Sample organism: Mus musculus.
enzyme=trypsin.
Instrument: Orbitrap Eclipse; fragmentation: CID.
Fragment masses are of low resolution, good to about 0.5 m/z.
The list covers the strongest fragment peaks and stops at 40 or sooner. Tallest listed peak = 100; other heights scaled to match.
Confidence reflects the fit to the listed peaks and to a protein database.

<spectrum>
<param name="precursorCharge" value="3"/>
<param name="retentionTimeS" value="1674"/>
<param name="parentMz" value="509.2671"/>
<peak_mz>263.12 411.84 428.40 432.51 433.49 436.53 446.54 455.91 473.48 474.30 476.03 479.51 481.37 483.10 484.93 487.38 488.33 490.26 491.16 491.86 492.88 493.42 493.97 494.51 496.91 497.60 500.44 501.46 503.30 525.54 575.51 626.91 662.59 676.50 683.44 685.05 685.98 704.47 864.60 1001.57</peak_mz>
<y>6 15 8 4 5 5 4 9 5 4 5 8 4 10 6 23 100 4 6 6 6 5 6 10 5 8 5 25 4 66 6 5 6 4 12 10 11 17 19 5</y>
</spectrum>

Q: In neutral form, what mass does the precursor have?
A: Computed: 1524.779 Da. Method: (m/z − 1.00728) × 3.

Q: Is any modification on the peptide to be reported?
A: Yes. Reportable: a TMTpro tag on the N-terminus and carbamidomethylation on C5.

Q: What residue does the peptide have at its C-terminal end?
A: R (arginine).

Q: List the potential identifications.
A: (+304.21)-QAAEC(+57.02)HPPVGR
Conf.: 0.99

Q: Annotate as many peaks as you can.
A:
428.40 y4
525.54 y5
662.59 y6
411.84 y7^2
433.49 b1
575.51 b3
704.47 b4
864.60 b5
1001.57 b6
501.46 b6^2
487.38 b2-17

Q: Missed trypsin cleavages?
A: Zero.

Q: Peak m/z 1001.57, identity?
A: Ion: b6. m/z: 1001.57. Corresponds to the first 6 residues (QAAECH), charge 1+.